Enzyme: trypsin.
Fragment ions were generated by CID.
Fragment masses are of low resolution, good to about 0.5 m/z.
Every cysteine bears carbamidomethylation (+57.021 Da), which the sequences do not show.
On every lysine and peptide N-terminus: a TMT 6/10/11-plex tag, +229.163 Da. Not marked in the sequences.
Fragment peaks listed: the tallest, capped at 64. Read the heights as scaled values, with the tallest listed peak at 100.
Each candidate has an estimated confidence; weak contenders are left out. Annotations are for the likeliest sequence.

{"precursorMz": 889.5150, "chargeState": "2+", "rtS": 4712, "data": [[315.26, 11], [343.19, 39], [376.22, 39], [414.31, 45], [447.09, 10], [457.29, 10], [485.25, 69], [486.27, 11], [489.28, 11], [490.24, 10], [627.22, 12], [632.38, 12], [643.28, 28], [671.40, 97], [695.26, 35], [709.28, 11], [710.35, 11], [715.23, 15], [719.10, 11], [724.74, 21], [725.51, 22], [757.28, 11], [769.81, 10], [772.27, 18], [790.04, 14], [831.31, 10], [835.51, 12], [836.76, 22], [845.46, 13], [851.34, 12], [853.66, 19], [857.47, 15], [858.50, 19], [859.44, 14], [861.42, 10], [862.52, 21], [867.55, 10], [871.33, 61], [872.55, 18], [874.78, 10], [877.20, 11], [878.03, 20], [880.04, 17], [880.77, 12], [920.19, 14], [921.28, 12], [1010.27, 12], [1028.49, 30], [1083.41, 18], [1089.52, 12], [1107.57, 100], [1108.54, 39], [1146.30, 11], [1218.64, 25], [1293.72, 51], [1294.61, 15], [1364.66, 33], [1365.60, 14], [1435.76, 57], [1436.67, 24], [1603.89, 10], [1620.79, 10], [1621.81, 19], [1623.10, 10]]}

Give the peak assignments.
695.26	y5
1107.57	y9
1293.72	y10
1364.66	y11
1435.76	y12
343.19	b1
414.31	b2
485.25	b3
671.40	b4
867.55	b6
1083.41	b8
1603.89	b12
1089.52	y9-H2O
315.26	a1
457.29	a3
643.28	a4
486.27	b3 13C
1108.54	y9 13C
1294.61	y10 13C
1365.60	y11 13C
1436.67	y12 13C

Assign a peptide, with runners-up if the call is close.
IAAWPVSEFFLIR
Probability: 99%